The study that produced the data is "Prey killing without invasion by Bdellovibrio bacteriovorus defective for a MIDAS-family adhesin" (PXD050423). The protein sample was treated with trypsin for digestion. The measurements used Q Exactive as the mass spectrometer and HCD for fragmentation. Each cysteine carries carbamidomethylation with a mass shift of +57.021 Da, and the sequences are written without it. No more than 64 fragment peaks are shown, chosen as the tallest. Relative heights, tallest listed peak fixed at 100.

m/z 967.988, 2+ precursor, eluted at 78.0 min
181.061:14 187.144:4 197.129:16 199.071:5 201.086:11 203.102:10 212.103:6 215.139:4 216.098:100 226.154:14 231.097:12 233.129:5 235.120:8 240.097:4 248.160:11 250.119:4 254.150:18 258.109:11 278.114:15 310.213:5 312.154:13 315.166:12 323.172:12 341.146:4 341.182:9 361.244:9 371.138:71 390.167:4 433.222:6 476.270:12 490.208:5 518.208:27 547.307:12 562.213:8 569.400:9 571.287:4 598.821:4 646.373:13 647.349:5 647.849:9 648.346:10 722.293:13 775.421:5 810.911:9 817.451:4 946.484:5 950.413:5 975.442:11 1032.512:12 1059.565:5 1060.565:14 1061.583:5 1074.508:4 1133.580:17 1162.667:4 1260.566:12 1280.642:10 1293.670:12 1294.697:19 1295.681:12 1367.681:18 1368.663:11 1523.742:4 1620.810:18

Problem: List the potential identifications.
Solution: SQVPGVSFTEQEVADLTK [99%]

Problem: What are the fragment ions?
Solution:
- b2, 216.098
- int VPG, 254.150
- y12, 1367.681
- y15, 1620.810
- y10, 1133.580
- y6, 646.373
- y5, 547.307
- y4, 476.270
- b10, 1032.512
- b3, 315.166
- y2, 248.160
- y11, 1280.642
- y15²⁺, 810.911
- y3, 361.244
- int PGVS, 341.182
- b2-NH3, 199.071
- y7, 775.421
- y14, 1523.742

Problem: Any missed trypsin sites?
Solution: None were missed.

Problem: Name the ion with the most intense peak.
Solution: The identity of the m/z 216.098 peak is b2: the first 2 residues (SQ), charge 1+.

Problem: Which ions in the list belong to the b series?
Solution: b2, b3 and b10.